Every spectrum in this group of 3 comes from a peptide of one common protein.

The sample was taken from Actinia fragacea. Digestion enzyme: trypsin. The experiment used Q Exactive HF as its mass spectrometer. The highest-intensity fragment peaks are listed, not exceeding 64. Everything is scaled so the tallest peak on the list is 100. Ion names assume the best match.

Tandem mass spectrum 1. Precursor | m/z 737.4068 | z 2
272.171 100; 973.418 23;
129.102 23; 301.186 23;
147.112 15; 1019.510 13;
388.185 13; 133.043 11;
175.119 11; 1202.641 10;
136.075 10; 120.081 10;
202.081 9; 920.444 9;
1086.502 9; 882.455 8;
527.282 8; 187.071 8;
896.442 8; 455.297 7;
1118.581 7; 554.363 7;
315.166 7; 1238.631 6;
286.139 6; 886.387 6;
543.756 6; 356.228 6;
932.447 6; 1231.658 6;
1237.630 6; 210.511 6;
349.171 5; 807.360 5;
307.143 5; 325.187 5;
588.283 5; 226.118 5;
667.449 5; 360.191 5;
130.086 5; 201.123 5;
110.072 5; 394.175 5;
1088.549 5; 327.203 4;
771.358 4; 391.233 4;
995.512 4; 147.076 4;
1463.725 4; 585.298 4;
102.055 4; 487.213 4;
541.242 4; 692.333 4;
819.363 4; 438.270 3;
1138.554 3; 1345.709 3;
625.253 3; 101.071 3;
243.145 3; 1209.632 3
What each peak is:
ion	m/z
y1	175.119
y2	272.171
y6	692.333
y7	807.360
y8	920.444
y9	1019.510
y10	1118.581
y11	1231.658
y12	1345.709
b2	243.145
b3	356.228
b4	455.297
b5	554.363
b6	667.449
b11	1202.641
b2-NH3	226.118
b4-NH3	438.270
internal NLV	327.203
imm F	120.081
Suggested sequence: KNLVVIDFASDPR (0.99)

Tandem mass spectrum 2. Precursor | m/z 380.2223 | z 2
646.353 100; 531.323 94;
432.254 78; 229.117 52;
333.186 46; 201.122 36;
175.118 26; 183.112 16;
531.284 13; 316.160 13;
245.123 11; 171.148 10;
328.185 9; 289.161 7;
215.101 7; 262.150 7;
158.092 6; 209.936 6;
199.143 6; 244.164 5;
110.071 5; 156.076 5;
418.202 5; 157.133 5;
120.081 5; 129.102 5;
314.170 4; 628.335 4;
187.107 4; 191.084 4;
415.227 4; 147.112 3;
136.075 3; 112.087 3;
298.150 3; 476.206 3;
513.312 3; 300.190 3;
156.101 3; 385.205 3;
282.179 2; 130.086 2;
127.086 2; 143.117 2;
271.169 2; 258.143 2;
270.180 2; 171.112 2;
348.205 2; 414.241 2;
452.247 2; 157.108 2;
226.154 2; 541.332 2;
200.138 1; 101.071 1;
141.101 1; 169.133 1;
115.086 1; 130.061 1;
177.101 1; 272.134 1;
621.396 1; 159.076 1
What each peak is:
ion	m/z
y1	175.118
y2	262.150
y3	333.186
y4	432.254
y5	531.323
y6	646.353
b2	229.117
b3	328.185
y1-H2O	157.108
y1-NH3	158.092
y2-NH3	245.123
y3-NH3	316.160
y4-H2O	414.241
y4-NH3	415.227
y5-H2O	513.312
y6-H2O	628.335
a2	201.122
a3	300.190
internal VA-CO	143.117
internal AS	159.076
internal VA	171.112
internal VV-CO	171.148
internal DV-CO	187.107
internal VV	199.143
internal DV	215.101
internal VAS	258.143
internal VVA	270.180
internal DVV	314.170
internal DVVA	385.205
imm R-NH3	112.087
Suggested sequence: IDVVASR (0.99)

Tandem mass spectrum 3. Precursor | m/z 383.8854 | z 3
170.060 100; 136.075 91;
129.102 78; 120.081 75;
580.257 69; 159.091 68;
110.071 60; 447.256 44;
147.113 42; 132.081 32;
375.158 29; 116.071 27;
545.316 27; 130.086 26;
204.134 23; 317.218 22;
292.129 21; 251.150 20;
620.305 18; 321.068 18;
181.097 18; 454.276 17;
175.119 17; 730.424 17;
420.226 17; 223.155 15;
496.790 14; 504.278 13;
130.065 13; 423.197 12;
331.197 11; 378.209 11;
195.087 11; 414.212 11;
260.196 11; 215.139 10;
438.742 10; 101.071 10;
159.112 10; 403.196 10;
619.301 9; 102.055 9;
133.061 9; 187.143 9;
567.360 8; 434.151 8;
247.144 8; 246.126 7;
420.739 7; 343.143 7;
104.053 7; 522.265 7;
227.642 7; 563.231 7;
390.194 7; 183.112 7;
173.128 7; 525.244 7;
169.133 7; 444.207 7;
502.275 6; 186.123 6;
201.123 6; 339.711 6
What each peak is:
ion	m/z
y1	147.113
y2	204.134
y3	317.218
y3^2	159.112
y4	454.276
y4^2	227.642
y5	567.360
y6	730.424
b3	420.226
b8^2	502.275
y1-H2O	129.102
y1-NH3	130.086
y2-H2O	186.123
b3-NH3	403.196
p-NH3^3	378.209
internal YLH	414.212
imm Q	101.071
imm H	110.071
imm Y	136.075
Suggested sequence: KYQYLHIGK (0.99)

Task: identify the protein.
Fasciclin-2-like isoform X1 (LOC116302270, A0A6P8ILU3, Actinia tenebrosa).

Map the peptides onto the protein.
IDVVASR (63-69), KYQYLHIGK (130-138), KNLVVIDFASDPR (158-170).

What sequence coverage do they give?
covered=29; length=831 residues; coverage=3%